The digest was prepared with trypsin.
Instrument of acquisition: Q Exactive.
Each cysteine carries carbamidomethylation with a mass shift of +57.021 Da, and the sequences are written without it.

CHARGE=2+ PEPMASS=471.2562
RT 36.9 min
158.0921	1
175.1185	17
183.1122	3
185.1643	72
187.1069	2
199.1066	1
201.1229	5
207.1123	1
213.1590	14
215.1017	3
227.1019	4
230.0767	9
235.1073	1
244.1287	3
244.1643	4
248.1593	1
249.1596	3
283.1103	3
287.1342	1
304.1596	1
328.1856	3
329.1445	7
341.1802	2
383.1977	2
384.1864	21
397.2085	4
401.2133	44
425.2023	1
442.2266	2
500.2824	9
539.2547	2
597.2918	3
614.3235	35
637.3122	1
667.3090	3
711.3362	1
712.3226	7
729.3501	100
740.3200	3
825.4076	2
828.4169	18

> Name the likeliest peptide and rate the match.
LVDNVPER - 99%

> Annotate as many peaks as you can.
729.3501 y6, 185.1643 a2, 401.2133 y3, 614.3235 y5, 384.1864 y3-NH3, 828.4169 y7, 175.1185 y1, 213.1590 b2, 230.0767 internal-DN, 500.2824 y4, 712.3226 y6-NH3, 329.1445 internal-VDN, 227.1019 internal-PE, 328.1856 b3, 597.2918 y5-NH3, 215.1017 internal-VD, 442.2266 b4, 187.1069 internal-VD-CO, 199.1066 internal-PE-CO, 425.2023 b4-NH3, 287.1342 y2-NH3, 304.1596 y2, 711.3362 y6-H2O, 158.0921 y1-NH3

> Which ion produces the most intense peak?
That peak, m/z 729.3501, is y6: the last 6 residues (DNVPER), charge 1+.